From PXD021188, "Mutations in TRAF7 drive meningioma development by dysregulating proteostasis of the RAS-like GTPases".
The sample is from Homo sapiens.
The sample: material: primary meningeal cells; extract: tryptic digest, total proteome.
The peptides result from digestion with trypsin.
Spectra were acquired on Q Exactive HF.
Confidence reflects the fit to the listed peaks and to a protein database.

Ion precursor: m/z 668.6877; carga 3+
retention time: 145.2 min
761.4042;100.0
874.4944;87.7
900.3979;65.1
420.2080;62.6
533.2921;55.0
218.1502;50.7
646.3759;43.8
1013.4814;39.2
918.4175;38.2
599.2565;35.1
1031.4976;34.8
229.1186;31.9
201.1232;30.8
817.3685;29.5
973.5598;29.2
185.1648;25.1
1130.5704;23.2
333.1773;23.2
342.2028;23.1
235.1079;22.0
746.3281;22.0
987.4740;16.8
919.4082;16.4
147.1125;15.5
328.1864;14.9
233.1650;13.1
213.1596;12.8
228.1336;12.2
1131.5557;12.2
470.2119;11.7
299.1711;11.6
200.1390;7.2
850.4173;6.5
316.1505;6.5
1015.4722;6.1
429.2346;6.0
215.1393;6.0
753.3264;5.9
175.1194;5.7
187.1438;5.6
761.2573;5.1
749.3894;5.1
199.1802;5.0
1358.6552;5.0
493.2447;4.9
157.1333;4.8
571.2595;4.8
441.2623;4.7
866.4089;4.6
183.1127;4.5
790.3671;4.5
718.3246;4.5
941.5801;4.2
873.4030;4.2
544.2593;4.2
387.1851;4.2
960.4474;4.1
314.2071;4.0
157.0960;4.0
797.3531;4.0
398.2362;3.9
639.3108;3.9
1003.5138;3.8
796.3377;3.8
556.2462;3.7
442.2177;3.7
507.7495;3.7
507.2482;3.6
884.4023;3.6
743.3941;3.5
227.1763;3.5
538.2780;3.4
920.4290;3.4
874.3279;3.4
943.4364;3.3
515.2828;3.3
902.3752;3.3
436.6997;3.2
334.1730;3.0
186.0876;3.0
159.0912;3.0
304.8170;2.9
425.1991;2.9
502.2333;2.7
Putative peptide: FNAHEFATLVIDILSDAK
Conf.: confident
Molecular formula: C92H142N22O28
Error: +2.4 ppm
Share of listed intensity explained: 80%
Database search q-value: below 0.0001
Protein's organism: Homo sapiens
Neutral mass: 2003.041 Da
Marked peaks:
147.1125 → y1
185.1648 → int(LV-CO)
186.0876 → int(NA)
187.1438 → int(TL-CO)
199.1802 → int(IL-CO)
200.1390 → y2-H2O
201.1232 → y2-NH3
213.1596 → int(LV)
215.1393 → int(TL)
218.1502 → y2
227.1763 → int(IL)
229.1186 → int(ID)
314.2071 → int(TLV)
316.1505 → y3-NH3
328.1864 → int(VID)
333.1773 → y3
342.2028 → int(IDI)
387.1851 → int(LSDA)
420.2080 → y4
429.2346 → y8-NH3²⁺
442.2177 → a4
470.2119 → b4
507.2482 → b9-H2O²⁺
507.7495 → b9-H2O²⁺ iso1
515.2828 → y5-H2O
533.2921 → y5
571.2595 → a5
599.2565 → b5
646.3759 → y6
743.3941 → y7-H2O
746.3281 → b6
761.4042 → y7
817.3685 → b7
874.4944 → y8
900.3979 → b8-H2O
918.4175 → b8
973.5598 → y9
1013.4814 → b9-H2O
1031.4976 → b9
1130.5704 → b10
1358.6552 → b12